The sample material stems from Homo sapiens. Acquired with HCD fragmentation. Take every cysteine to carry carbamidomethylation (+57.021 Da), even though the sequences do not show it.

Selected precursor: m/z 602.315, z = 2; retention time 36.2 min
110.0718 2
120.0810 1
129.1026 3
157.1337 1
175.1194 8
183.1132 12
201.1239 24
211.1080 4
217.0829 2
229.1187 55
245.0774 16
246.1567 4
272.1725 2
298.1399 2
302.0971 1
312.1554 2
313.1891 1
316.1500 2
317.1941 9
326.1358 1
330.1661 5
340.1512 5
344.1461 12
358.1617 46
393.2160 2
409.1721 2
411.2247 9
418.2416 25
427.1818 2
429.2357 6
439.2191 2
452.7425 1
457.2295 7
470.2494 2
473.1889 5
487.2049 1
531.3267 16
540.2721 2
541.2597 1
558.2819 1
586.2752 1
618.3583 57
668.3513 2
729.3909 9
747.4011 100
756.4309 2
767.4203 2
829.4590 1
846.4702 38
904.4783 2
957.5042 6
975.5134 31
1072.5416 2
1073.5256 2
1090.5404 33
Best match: IDEVESLTAAR (prob. 99%)
Chemical formula: C50H86N14O20
Theoretical neutral mass: 1202.6143 Da
Explained intensity: 90%
From protein: Pachytene checkpoint protein 2 homolog (TRIP13, Q15645)
Species: Homo sapiens
Neutral mass: 1202.615 Da
Residues whose order the peaks leave open: none
Annotation:
110.0718 2 ?
120.0810 1 ?
129.1026 3 ?
157.1337 1 ?
175.1194 8 y(1)
183.1132 12 ?
201.1239 24 a(2)
211.1080 4 b(2)-H2O
217.0829 2 internal ES
229.1187 55 b(2)
245.0774 16 internal DE
246.1567 4 y(2)
272.1725 2 ?
298.1399 2 internal VES-H2O
302.0971 1 ?
312.1554 2 ?
313.1891 1 ?
316.1500 2 internal VES
317.1941 9 y(3)
326.1358 1 internal DEV-H2O
330.1661 5 a(3)
340.1512 5 b(3)-H2O
344.1461 12 internal DEV
358.1617 46 b(3)
393.2160 2 ?
409.1721 2 ?
411.2247 9 ?
418.2416 25 y(4)
427.1818 2 ?
429.2357 6 a(4)
439.2191 2 b(4)-H2O
452.7425 1 ?
457.2295 7 b(4)
470.2494 2 ?
473.1889 5 internal DEVE
487.2049 1 ?
531.3267 16 y(5)
540.2721 2 ?
541.2597 1 ?
558.2819 1 a(5)
586.2752 1 b(5)
618.3583 57 y(6)
668.3513 2 ?
729.3909 9 y(7)-H2O
747.4011 100 y(7)
756.4309 2 ?
767.4203 2 ?
829.4590 1 ?
846.4702 38 y(8)
904.4783 2 ?
957.5042 6 y(9)-H2O
975.5134 31 y(9)
1072.5416 2 ?
1073.5256 2 ?
1090.5404 33 y(10)